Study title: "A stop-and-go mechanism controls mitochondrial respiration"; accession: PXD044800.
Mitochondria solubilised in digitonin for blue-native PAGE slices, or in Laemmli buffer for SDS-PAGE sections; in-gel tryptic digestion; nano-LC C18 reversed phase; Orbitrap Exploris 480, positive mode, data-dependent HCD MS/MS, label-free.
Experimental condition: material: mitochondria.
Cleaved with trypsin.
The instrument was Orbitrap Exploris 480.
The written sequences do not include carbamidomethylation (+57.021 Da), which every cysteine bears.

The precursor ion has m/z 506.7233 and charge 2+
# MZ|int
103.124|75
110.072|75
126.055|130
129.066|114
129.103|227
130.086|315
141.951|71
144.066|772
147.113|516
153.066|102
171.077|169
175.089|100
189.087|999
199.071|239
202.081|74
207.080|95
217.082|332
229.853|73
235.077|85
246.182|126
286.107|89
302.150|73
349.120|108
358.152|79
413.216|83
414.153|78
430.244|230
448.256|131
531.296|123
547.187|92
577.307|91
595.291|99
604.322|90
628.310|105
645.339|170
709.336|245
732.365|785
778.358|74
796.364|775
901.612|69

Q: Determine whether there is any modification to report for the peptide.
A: Yes, report oxidation on M5 and oxidation on W6.

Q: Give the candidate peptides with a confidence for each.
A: DTSNM(ox)W(ox)VK
Est. probability: 0.90

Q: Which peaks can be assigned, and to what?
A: a2 (189.087) | y6-CH4SO (732.365) | y6 (796.364) | y1 (147.113) | b2 (217.082) | y1-NH3 (130.086) | y5 (709.336) | b2-H2O (199.071) | y3-H2O (430.244) | y1-H2O (129.103) | y5-CH4SO (645.339) | y3 (448.256) | y2 (246.182) | y4-CH4SO (531.296) | int. SNM(ox) (349.120) | y4 (595.291) | b5-H2O (547.187) | b3-H2O (286.107) | y6-H2O (778.358) | int. SN (202.081) | int. W(ox)V (302.150)

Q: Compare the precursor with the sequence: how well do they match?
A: Using the theoretical m/z of 506.7238, one obtains an error of -1.1 ppm.

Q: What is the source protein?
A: Cytochrome c oxidase subunit 13, mitochondrial (COX13, P32799), residues 46 to 53.

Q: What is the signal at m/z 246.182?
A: The signal at m/z 246.182 is annotated y2: the last 2 residues (VK), charge 1+.

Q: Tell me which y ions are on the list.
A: y1, y2, y3, y4, y5 and y6.